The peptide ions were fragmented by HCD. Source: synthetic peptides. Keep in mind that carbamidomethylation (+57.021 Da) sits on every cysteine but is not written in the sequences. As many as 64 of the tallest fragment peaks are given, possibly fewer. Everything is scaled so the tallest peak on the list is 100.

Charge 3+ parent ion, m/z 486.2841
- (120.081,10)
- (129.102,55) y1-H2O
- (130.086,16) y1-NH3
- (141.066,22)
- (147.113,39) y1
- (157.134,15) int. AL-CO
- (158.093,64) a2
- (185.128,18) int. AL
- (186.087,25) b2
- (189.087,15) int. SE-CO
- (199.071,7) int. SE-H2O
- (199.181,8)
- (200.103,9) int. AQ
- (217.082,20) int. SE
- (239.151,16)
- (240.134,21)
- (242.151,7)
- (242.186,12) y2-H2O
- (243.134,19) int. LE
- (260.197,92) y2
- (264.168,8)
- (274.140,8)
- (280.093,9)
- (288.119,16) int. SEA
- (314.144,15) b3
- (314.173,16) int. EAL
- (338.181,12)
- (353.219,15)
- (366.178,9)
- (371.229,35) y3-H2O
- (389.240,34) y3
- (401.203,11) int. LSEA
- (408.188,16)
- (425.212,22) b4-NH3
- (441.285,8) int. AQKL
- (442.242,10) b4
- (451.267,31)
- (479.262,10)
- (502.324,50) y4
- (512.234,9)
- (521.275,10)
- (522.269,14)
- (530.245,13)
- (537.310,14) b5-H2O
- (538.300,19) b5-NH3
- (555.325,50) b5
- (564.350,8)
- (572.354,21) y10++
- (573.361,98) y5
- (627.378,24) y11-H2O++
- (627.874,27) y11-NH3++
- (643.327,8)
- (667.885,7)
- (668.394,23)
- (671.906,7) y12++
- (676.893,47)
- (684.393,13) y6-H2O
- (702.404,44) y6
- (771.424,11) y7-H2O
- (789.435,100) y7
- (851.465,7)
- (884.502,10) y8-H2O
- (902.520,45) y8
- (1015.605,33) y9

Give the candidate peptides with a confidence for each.
#1 NAQKLLSEALELK, probability 0.99

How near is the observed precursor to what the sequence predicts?
Computed m/z 486.2838, giving +0.5 ppm error.

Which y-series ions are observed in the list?
y1, y2, y3, y4, y5, y6, y7, y8, y9, y10 and y12.